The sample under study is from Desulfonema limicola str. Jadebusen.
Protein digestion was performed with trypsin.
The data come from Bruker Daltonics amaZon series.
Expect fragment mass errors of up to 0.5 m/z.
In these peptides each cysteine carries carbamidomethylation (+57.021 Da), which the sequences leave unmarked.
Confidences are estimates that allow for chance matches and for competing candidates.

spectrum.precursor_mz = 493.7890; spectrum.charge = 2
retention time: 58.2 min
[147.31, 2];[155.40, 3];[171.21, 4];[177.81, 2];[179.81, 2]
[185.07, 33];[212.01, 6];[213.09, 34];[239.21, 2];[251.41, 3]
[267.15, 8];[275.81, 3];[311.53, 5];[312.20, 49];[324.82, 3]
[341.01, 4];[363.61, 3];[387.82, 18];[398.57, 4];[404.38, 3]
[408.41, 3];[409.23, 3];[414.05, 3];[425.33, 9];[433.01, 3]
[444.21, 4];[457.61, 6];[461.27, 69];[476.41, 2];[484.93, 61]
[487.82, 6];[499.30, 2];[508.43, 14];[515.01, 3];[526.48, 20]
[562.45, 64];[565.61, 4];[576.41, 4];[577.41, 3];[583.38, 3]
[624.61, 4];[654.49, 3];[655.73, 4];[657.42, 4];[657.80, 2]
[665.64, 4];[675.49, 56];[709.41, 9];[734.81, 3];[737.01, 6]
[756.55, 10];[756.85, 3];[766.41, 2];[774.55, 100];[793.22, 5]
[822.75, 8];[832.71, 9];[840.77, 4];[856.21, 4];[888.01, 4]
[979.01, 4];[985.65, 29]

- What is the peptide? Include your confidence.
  {"VLVLTGAGEK": "99%"}

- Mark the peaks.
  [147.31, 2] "y1";[155.40, 3] "?";[171.21, 4] "?";[177.81, 2] "?";[179.81, 2] "?"
[185.07, 33] "a2";[212.01, 6] "?";[213.09, 34] "b2";[239.21, 2] "?";[251.41, 3] "?"
[267.15, 8] "?";[275.81, 3] "?";[311.53, 5] "?";[312.20, 49] "b3";[324.82, 3] "?"
[341.01, 4] "?";[363.61, 3] "?";[387.82, 18] "y8^2";[398.57, 4] "?";[404.38, 3] "y4"
[408.41, 3] "?";[409.23, 3] "?";[414.05, 3] "?";[425.33, 9] "b4";[433.01, 3] "?"
[444.21, 4] "?";[457.61, 6] "?";[461.27, 69] "y5";[476.41, 2] "?";[484.93, 61] "precursor-18^2"
[487.82, 6] "?";[499.30, 2] "?";[508.43, 14] "b5-18";[515.01, 3] "?";[526.48, 20] "b5"
[562.45, 64] "y6";[565.61, 4] "b6-18";[576.41, 4] "?";[577.41, 3] "?";[583.38, 3] "b6"
[624.61, 4] "?";[654.49, 3] "b7";[655.73, 4] "?";[657.42, 4] "y7-18";[657.80, 2] "?"
[665.64, 4] "?";[675.49, 56] "y7";[709.41, 9] "?";[734.81, 3] "?";[737.01, 6] "?"
[756.55, 10] "y8-18";[756.85, 3] "?";[766.41, 2] "?";[774.55, 100] "y8";[793.22, 5] "?"
[822.75, 8] "?";[832.71, 9] "?";[840.77, 4] "b9";[856.21, 4] "?";[888.01, 4] "?"
[979.01, 4] "?";[985.65, 29] "?"